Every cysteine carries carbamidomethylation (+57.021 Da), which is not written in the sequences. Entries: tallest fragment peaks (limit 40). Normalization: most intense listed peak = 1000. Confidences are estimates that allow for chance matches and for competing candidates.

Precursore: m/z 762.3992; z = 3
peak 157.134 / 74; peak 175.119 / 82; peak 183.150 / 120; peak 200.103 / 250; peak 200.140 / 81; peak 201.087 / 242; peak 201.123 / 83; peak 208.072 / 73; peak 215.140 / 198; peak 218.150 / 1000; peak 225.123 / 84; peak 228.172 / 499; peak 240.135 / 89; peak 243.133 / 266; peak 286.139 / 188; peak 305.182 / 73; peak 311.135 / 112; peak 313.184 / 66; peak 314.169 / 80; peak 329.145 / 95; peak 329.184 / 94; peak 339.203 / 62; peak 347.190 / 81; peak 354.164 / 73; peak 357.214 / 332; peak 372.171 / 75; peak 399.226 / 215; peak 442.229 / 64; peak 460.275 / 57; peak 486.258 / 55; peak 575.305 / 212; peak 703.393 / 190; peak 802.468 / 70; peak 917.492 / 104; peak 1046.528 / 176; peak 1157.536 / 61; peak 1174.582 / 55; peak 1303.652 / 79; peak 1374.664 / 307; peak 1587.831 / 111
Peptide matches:
* VKELEAQLAEQEDVKDLEAK: 99%
Modifications: none | Elemental formula: C98H165N25O37 | Share of listed intensity explained: 80% | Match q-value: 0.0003 | From protein: Uncharacterized protein (SMACR_06902, A0A8S8ZYG8) | Species: Sordaria macrospora | Order taken from the database: V1-K2, L4-L8, A19-K20
Peak identities:
200.103  AQ internal
200.140  y2-H2O
201.087  EA internal
201.123  y2-NH3
215.140  EL-CO internal
218.150  y2
225.123  EL-H2O internal
228.172  b2
243.133  EL internal
311.135  EAQ-H2O internal
313.184  AQL internal
314.169  LEA internal
329.145  EAQ internal
329.184  y3-H2O
339.203  b3-H2O
347.190  y3
357.214  b3
442.229  LEAQ internal
460.275  y4
486.258  KDLE internal
575.305  y5
703.393  y6
802.468  y7
917.492  y8
1046.528  y9
1174.582  y10
1303.652  y11
1374.664  y12

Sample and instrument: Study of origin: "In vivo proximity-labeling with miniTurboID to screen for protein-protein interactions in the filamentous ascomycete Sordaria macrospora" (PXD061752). Sample from Sordaria macrospora. Proximity labeling (BioID) with a smaller miniTurboID biotin ligase was tested in the filamentous fungus Sordaria macrospora, using the STRIPAK interactor SCI1 as bait. Strains expressing SCI1-TurboID, SCI1-miniTurboID (complementing a sci1 deletion) or free TurboID (control) were grown in three biological replicates, and biotinylated proteins were enriched and identified by label-free LC-MS. Sample conditions: material: mycelium, biotin affinity-enriched proteins; medium: Biomalt maize medium. The sample was digested using trypsin. The instrument in this experiment was Q Exactive HF. The peak lists were processed by MaxQuant, which moves fragments of known charge to their 1+ m/z.